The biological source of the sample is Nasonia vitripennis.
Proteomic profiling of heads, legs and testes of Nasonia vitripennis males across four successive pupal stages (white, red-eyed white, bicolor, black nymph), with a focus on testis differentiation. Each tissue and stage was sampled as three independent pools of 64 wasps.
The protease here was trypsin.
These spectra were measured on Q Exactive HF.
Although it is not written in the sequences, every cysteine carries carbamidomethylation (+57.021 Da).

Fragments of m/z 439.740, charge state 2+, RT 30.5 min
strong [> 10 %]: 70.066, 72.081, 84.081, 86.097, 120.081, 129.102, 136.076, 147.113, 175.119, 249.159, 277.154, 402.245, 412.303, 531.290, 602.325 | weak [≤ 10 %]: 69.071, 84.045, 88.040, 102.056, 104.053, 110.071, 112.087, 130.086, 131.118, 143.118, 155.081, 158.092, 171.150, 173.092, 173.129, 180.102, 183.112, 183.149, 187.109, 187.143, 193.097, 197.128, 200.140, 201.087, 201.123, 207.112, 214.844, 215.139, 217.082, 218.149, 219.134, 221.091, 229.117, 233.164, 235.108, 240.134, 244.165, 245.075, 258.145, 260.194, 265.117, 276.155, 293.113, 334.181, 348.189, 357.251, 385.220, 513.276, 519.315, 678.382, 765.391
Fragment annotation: 84.045 = immonium E-H2O, 86.097 = immonium L/I, 102.056 = immonium E, 112.087 = immonium R-NH3, 136.076 = immonium Y, 158.092 = y1-NH3, 173.092 = internal AE-CO, 175.119 = y1, 201.087 = internal AE, 207.112 = internal YA-CO, 235.108 = internal YA, 249.159 = a2, 277.154 = b2, 348.189 = b3, 385.220 = y4-NH3, 402.245 = y4, 513.276 = y5-H2O, 531.290 = y5, 602.325 = y6, 765.391 = y7
Interpretation: LYAEGGLR, probability 98%
Modifications: none | Elemental formula: C39H63N11O12 | Calculated monoisotopic mass: 877.4658 Da | Share of listed intensity explained: 60% | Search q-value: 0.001 | Protein: Congested-like trachea protein (100120698, A0A7M7HED5) | Location: 156-163 | Organism: Nasonia vitripennis